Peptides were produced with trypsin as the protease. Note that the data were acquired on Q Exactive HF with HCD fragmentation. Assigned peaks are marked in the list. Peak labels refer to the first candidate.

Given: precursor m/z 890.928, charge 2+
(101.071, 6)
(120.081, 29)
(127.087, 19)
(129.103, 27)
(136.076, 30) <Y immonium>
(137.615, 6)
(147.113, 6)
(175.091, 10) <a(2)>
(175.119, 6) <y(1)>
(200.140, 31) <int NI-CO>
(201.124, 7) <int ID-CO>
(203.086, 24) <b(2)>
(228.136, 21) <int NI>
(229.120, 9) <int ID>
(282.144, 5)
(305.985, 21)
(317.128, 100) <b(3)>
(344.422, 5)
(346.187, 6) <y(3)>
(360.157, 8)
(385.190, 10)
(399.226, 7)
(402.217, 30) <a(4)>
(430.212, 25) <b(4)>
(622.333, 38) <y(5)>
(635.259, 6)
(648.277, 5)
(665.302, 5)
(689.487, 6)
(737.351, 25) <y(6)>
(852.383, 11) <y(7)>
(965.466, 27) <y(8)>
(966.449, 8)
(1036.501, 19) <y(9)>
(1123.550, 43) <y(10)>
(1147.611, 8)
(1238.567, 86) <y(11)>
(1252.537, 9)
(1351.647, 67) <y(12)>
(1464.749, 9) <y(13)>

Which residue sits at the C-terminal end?
It is arginine (R).

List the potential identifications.
AMNIIDSAIDDYLNGR
Confidence: confident
Competing matches: none

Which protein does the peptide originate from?
4-aminobutyrate aminotransferase (gabT, Q185U6), residues 414 to 429.